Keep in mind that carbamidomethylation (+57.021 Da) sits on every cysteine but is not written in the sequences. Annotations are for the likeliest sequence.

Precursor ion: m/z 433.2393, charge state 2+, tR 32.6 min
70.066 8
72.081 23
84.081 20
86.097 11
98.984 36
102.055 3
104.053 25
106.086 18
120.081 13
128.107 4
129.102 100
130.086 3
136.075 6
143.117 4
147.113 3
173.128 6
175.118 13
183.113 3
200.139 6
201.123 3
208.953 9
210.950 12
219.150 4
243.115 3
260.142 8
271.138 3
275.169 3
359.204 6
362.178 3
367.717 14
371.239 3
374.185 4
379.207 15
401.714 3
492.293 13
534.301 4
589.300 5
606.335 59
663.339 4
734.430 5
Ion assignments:
175.118 → y1
379.207 → y3
492.293 → y4
606.335 → y5
734.430 → y6
367.717 → y6++
260.142 → b2
374.185 → b3
362.178 → y3-NH3
359.204 → y6-NH3++
243.115 → b2-NH3
84.081 → imm K-NH3
86.097 → imm L/I
104.053 → imm M
120.081 → imm F
Call: MKNLGFR
Confidence in the match: almost certain
Error: +0.1 ppm
Protein: DNA-directed RNA polymerase subunit beta' (rpoC, A0ABM5M3F4)
Precursor neutral mass: 864.464 Da
Residues the ladder does not order: G5-F6

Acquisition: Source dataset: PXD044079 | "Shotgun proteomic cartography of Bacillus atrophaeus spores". In terms of species, the sample is from Bacillus atrophaeus ATCC 9372. Proteolytic enzyme: trypsin. Run on Q Exactive HF.